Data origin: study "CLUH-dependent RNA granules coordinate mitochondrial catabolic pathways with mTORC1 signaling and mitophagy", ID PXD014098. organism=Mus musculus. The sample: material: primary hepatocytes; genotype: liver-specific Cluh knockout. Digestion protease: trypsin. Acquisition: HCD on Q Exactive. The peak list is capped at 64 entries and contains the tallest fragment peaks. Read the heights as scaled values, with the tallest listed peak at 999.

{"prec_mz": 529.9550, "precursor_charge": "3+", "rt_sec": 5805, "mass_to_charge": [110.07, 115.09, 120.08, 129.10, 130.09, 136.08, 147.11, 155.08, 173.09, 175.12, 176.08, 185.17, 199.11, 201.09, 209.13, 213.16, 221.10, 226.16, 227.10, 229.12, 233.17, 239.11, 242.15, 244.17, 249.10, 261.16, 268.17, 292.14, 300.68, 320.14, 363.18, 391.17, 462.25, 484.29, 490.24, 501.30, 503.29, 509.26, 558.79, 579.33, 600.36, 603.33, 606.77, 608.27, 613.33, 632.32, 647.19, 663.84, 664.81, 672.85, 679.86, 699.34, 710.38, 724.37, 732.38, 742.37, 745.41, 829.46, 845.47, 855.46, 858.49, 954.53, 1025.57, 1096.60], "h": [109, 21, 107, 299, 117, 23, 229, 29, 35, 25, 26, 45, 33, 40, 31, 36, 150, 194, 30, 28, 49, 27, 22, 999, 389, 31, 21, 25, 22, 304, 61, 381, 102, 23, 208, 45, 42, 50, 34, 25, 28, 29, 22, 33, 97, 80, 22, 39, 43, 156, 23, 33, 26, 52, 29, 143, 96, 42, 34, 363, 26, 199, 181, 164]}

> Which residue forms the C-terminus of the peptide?
Residue: lysine (K).

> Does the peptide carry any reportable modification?
Yep: cyclisation to pyroglutamate on the N-terminus.

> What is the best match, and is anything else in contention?
  [-17.0265]-QHAAVLEERVLDPK (confidence 0.99)

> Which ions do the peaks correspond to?
imm. H at 110.07, y1-H2O at 129.10, y1-NH3 at 130.09, y1 at 147.11, int VL-CO at 185.17, int VL at 213.16, a2 at 221.10, y2-H2O at 226.16, int LD at 229.12, int AAV at 242.15, y2 at 244.17, b2 at 249.10, a3 at 292.14, b3 at 320.14, a4 at 363.18, b4 at 391.17, a5 at 462.25, int RVLD at 484.29, b5 at 490.24, b9^2 at 509.26, b10^2 at 558.79, b6 at 603.33, b12-H2O^2 at 663.84, b12^2 at 672.85
Further peaks fit a co-eluting peptide: EAILEDLQK, 2+, precursor 529.79. Ions: b2 at 201.09, y4 at 503.29, y5 at 632.32, y6 at 745.41, y7 at 858.49